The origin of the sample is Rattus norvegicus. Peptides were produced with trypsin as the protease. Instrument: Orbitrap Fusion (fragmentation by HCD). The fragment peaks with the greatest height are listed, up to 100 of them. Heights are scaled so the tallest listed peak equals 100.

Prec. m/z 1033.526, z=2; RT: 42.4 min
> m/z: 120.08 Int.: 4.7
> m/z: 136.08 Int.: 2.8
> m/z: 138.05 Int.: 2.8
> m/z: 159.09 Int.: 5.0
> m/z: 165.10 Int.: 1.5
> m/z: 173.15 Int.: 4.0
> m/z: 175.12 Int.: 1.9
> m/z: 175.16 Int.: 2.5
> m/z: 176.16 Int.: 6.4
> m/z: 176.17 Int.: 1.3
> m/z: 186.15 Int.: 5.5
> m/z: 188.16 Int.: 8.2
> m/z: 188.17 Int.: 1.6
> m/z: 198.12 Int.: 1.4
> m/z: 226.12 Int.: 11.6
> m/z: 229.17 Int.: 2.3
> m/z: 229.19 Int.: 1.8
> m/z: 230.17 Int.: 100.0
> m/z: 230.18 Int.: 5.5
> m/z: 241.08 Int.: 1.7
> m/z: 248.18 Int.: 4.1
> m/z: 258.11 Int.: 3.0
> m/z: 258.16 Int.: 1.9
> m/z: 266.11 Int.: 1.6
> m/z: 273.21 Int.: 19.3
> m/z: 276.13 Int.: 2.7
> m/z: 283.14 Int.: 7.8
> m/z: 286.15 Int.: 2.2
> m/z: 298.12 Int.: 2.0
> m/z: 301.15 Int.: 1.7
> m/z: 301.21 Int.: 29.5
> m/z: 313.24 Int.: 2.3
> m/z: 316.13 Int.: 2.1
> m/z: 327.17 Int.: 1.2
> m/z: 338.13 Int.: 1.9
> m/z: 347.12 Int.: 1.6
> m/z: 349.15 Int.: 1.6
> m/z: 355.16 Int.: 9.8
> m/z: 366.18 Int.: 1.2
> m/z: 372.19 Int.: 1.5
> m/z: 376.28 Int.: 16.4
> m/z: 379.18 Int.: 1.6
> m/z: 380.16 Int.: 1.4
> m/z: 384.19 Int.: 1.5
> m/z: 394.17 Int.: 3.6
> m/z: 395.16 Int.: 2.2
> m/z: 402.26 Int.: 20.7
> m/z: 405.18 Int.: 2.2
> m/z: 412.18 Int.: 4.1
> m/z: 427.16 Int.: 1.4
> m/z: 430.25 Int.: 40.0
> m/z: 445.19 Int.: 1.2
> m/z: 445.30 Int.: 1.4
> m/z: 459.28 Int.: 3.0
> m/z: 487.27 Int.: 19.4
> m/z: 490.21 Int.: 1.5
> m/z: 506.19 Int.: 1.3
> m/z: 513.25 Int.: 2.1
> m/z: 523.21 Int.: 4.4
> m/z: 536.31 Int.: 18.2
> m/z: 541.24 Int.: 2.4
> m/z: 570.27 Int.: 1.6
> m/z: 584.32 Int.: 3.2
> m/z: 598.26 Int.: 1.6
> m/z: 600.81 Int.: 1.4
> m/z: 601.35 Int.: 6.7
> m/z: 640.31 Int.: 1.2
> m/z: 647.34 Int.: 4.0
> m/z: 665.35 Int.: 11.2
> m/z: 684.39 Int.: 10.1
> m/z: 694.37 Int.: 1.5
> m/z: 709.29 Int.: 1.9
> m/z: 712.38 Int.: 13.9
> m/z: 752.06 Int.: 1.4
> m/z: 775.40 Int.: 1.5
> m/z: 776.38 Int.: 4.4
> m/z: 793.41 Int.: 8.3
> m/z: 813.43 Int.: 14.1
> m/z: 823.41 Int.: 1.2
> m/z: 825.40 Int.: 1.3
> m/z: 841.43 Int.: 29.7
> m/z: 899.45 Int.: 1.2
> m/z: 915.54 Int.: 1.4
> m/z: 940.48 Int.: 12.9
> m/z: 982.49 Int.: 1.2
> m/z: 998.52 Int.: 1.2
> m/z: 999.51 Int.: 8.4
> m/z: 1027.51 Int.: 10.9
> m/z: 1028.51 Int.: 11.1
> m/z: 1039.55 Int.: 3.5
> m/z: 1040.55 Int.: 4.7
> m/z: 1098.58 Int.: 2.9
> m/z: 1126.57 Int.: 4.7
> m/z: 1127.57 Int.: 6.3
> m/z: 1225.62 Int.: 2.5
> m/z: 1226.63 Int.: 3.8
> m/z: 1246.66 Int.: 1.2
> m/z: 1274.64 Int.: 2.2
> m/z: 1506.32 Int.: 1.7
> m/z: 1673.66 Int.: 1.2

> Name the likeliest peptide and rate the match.
* [TMT6plex]-AEGPQEWVFQEC[Carbamidomethyl]K[TMT6plex], 99%

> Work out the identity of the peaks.
y1: 376.28
y2: 536.31
y3: 665.35
y4: 793.41
y5: 940.48
y6: 1039.55
y7: 1225.62
b1: 301.21
b2: 430.25
b3: 487.27
b4: 584.32
b5: 712.38
b6: 841.43
b7: 1027.51
b8: 1126.57
y3-H2O: 647.34
y4-H2O: 775.40
y4-NH3: 776.38
b5-H2O: 694.37
a1: 273.21
a2: 402.26
a3: 459.28
a5: 684.39
a6: 813.43
a7: 999.51
a8: 1098.58
int PQ-CO: 198.12
int PQ: 226.12
int QE: 258.11
int WV-CO: 258.16
int FQ: 276.13
int GPQ: 283.14
int WV: 286.15
int EW-H2O: 298.12
int EW: 316.13
int PQE: 355.16
int FQE: 405.18
int EGPQ: 412.18
int PQEW: 541.24
int PQEWV: 640.31
F immonium: 120.08
W immonium: 159.09
whole tag: 230.17
b7+i: 1028.51
b8+i: 1127.57

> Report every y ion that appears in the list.
y1, y2, y3, y4, y5, y6 and y7.

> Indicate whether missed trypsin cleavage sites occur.
There are none.